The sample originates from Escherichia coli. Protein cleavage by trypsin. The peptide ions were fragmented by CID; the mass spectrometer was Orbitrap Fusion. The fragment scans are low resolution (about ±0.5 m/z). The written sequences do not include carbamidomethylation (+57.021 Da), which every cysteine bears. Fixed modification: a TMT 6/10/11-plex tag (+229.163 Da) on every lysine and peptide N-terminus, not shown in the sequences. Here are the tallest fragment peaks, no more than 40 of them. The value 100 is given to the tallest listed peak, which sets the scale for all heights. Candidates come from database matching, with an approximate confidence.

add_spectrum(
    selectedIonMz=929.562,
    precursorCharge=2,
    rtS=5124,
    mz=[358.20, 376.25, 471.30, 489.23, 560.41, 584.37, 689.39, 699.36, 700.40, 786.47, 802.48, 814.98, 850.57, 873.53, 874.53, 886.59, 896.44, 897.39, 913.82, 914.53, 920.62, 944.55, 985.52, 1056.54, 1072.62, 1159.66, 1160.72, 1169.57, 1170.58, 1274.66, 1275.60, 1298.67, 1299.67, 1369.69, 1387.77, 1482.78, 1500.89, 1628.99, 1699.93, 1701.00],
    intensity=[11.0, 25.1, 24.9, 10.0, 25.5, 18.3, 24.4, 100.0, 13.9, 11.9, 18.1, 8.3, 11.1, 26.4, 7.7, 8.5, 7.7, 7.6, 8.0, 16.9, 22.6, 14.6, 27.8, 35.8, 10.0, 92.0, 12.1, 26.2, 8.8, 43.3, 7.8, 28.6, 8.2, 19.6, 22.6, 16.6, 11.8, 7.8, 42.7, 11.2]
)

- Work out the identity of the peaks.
  699.36 -> b5, 1159.66 -> y9, 1274.66 -> y10, 1056.54 -> b9, 1298.67 -> b11, 985.52 -> b8, 873.53 -> y6, 1169.57 -> b10, 560.41 -> y3, 376.25 -> y1, 471.30 -> b3, 689.39 -> y4, 920.62 -> parent-18(2+), 1387.77 -> y11, 1369.69 -> b12, 584.37 -> b4, 802.48 -> y5, 914.53 -> b7, 1482.78 -> b13, 944.55 -> y7, 700.40 -> b5 M+1, 1160.72 -> y9 M+1, 786.47 -> b6, 1500.89 -> y12, 358.20 -> b2, 1072.62 -> y8, 489.23 -> y2, 1170.58 -> b10 M+1, 1299.67 -> b11 M+1, 1275.60 -> y10 M+1, 896.44 -> b7-18, 874.53 -> y6 M+1

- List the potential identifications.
  GALIDSQAAIEALK [near certain, 99%]